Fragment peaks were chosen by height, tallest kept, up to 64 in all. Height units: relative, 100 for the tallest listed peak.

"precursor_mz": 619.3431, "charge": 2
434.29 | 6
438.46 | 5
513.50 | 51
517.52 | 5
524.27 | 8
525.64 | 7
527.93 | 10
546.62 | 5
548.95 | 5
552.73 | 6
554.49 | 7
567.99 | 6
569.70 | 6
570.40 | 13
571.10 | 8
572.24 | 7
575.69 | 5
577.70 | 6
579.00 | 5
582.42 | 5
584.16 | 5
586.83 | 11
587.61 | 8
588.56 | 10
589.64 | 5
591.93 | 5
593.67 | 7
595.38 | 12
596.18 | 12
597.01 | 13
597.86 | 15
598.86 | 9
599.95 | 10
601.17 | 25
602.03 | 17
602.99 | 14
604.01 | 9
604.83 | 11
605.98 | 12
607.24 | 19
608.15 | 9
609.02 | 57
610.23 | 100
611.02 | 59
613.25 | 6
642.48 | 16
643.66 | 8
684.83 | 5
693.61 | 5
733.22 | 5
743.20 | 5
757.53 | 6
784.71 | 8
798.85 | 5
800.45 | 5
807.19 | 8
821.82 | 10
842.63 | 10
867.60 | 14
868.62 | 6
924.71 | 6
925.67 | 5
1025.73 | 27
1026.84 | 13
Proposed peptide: LVTGPSSASPPPK
ID confidence: 98%
Modifications: none; Chemical formula: C55H92N14O18; Mass error: +0.2 ppm; Matched intensity: 31%; Bonds covered: 5 of 12; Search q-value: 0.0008; Protein: MINDY deubiquitinase domain-containing protein (SELMODRAFT_437710, D8QP19); Protein's organism: Selaginella moellendorffii; Residues the ladder does not order: L1-V2, P5-S7, A8-S9, P10-K13
Fragment annotation: y4+ (438.46); y11++ (513.50); prec-H2O++ (610.23); b7+ (642.48); b7+ iso1 (643.66); b9+ (800.45); y9+ (867.60); y9+ iso1 (868.62); y10+ (924.71); y11+ (1025.73); y11+ iso1 (1026.84)

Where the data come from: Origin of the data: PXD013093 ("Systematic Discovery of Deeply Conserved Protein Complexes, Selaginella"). Material from Selaginella moellendorffii was analysed. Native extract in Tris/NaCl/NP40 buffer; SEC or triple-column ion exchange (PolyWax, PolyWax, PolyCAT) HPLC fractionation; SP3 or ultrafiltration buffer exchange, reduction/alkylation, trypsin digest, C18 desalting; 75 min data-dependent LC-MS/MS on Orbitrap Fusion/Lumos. enzyme=trypsin. The measurements were made on Orbitrap Fusion Lumos. Fragment tolerance: 0.5 m/z.